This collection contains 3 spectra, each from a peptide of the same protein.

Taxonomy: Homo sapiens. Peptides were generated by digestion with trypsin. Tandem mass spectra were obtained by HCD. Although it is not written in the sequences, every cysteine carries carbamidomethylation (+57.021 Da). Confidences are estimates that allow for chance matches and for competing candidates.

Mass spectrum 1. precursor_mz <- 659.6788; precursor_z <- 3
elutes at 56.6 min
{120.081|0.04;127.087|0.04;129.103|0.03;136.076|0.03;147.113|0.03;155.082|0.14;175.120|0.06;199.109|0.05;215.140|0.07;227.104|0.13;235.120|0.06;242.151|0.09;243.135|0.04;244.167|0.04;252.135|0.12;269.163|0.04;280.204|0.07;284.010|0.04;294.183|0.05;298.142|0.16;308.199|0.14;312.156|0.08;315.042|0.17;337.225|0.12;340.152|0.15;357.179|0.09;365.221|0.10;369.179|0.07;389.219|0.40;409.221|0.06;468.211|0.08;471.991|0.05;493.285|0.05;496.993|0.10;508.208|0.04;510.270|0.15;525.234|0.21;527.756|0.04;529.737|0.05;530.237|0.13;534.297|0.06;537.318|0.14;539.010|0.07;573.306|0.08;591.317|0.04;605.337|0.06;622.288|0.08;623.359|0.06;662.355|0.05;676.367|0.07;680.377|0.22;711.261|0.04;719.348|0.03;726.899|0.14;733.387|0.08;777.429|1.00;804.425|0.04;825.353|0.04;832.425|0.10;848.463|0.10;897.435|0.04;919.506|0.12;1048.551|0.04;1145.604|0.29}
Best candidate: [-17.0265]-QDLQGPPLPEAAPGITSFR [secure, 99%]
Fragment assignments:
{120.081|0.04 immonium F;127.087|0.04 internal GP-CO;129.103|0.03 ?;136.076|0.03 ?;147.113|0.03 ?;155.082|0.14 internal GP;175.120|0.06 y1;199.109|0.05 internal PE-CO;215.140|0.07 internal IT;227.104|0.13 internal PE;235.120|0.06 ?;242.151|0.09 internal LQ;243.135|0.04 ?;244.167|0.04 ?;252.135|0.12 internal GPP;269.163|0.04 ?;280.204|0.07 ?;284.010|0.04 ?;294.183|0.05 ?;298.142|0.16 internal PEA;308.199|0.14 internal PPL;312.156|0.08 a3;315.042|0.17 ?;337.225|0.12 ?;340.152|0.15 b3;357.179|0.09 internal DLQ;365.221|0.10 internal GPPL;369.179|0.07 internal PEAA;389.219|0.40 y7 2+;409.221|0.06 y3;468.211|0.08 b4;471.991|0.05 ?;493.285|0.05 ?;496.993|0.10 ?;508.208|0.04 b5-NH3;510.270|0.15 y4;525.234|0.21 b5;527.756|0.04 ?;529.737|0.05 ?;530.237|0.13 ?;534.297|0.06 internal PPLPE;537.318|0.14 ?;539.010|0.07 ?;573.306|0.08 y11 2+;591.317|0.04 ?;605.337|0.06 internal PPLPEA;622.288|0.08 b6;623.359|0.06 y5;662.355|0.05 ?;676.367|0.07 ?;680.377|0.22 y6;711.261|0.04 ?;719.348|0.03 ?;726.899|0.14 y14 2+;733.387|0.08 ?;777.429|1.00 y7;804.425|0.04 a8;825.353|0.04 ?;832.425|0.10 b8;848.463|0.10 y8;897.435|0.04 ?;919.506|0.12 y9;1048.551|0.04 y10;1145.604|0.29 y11}

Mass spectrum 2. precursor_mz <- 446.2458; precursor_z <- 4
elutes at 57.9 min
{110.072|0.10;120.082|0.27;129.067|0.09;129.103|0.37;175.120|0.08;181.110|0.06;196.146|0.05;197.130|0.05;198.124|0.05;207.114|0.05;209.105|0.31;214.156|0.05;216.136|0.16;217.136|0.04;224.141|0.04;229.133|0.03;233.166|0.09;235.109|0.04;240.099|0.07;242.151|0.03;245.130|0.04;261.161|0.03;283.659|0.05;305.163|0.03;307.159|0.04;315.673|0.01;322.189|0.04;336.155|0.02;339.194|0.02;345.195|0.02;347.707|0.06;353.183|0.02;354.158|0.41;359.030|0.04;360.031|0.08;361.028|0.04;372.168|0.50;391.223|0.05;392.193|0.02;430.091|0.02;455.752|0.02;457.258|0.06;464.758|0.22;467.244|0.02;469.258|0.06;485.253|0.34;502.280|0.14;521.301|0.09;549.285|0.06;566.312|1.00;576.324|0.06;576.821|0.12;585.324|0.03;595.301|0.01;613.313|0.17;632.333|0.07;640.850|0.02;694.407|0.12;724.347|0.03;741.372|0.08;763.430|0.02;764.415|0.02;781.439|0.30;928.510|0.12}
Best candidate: HAYLQQLFSKPFFR [secure, 99%]
Fragment assignments:
{110.072|0.10 immonium H;120.082|0.27 immonium F;129.067|0.09 ?;129.103|0.37 ?;175.120|0.08 y1;181.110|0.06 a2;196.146|0.05 ?;197.130|0.05 ?;198.124|0.05 internal SK-H2O;207.114|0.05 internal AY-CO;209.105|0.31 b2;214.156|0.05 internal LQ-CO;216.136|0.16 internal SK;217.136|0.04 internal PF-CO;224.141|0.04 ?;229.133|0.03 ?;233.166|0.09 internal LF-CO;235.109|0.04 internal AY;240.099|0.07 ?;242.151|0.03 internal LQ;245.130|0.04 internal PF;261.161|0.03 internal LF;283.659|0.05 y4 2+;305.163|0.03 y2-NH3;307.159|0.04 b5 2+;315.673|0.01 ?;322.189|0.04 y2;336.155|0.02 ?;339.194|0.02 y5-NH3 2+;345.195|0.02 ?;347.707|0.06 y5 2+;353.183|0.02 ?;354.158|0.41 b3-H2O;359.030|0.04 ?;360.031|0.08 ?;361.028|0.04 ?;372.168|0.50 b3;391.223|0.05 y6 2+;392.193|0.02 ?;430.091|0.02 ?;455.752|0.02 y7-H2O 2+;457.258|0.06 a4;464.758|0.22 y7 2+;467.244|0.02 b4-H2O;469.258|0.06 y3;485.253|0.34 b4;502.280|0.14 ?;521.301|0.09 y8 2+;549.285|0.06 y4-NH3;566.312|1.00 y4;576.324|0.06 y9-H2O 2+;576.821|0.12 y9-NH3 2+;585.324|0.03 y9 2+;595.301|0.01 b5-H2O;613.313|0.17 b5;632.333|0.07 ?;640.850|0.02 y10-NH3 2+;694.407|0.12 y5;724.347|0.03 b6-NH3;741.372|0.08 b6;763.430|0.02 y6-H2O;764.415|0.02 y6-NH3;781.439|0.30 y6;928.510|0.12 y7}

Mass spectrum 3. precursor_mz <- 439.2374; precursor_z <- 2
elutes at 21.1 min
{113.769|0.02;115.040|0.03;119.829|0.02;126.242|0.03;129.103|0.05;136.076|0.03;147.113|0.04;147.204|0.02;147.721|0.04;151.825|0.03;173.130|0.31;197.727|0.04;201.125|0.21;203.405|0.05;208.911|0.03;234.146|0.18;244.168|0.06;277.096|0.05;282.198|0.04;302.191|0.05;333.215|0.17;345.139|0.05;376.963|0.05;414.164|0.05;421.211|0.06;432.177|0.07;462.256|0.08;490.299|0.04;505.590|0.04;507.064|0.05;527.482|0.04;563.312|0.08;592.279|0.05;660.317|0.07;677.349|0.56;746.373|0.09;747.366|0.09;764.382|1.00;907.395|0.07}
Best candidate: LSNTEVSK [secure, 99%]
Fragment assignments:
{113.769|0.02 ?;115.040|0.03 ?;119.829|0.02 ?;126.242|0.03 ?;129.103|0.05 y1-H2O;136.076|0.03 ?;147.113|0.04 y1;147.204|0.02 ?;147.721|0.04 ?;151.825|0.03 ?;173.130|0.31 a2;197.727|0.04 ?;201.125|0.21 b2;203.405|0.05 ?;208.911|0.03 ?;234.146|0.18 y2;244.168|0.06 ?;277.096|0.05 ?;282.198|0.04 ?;302.191|0.05 ?;333.215|0.17 y3;345.139|0.05 internal NTE;376.963|0.05 ?;414.164|0.05 ?;421.211|0.06 ?;432.177|0.07 internal SNTE;462.256|0.08 y4;490.299|0.04 ?;505.590|0.04 ?;507.064|0.05 ?;527.482|0.04 ?;563.312|0.08 ?;592.279|0.05 ?;660.317|0.07 y6-NH3;677.349|0.56 y6;746.373|0.09 y7-H2O;747.366|0.09 ?;764.382|1.00 y7;907.395|0.07 ?}

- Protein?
  Chondroitin sulfate synthase 3 (CHSY3, Q70JA7).

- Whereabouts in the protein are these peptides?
  QDLQGPPLPEAAPGITSFR (81-99), LSNTEVSK (434-441), HAYLQQLFSKPFFR (560-573).

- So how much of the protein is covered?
  The coverage comes to 41 of 882 residues, or 5%.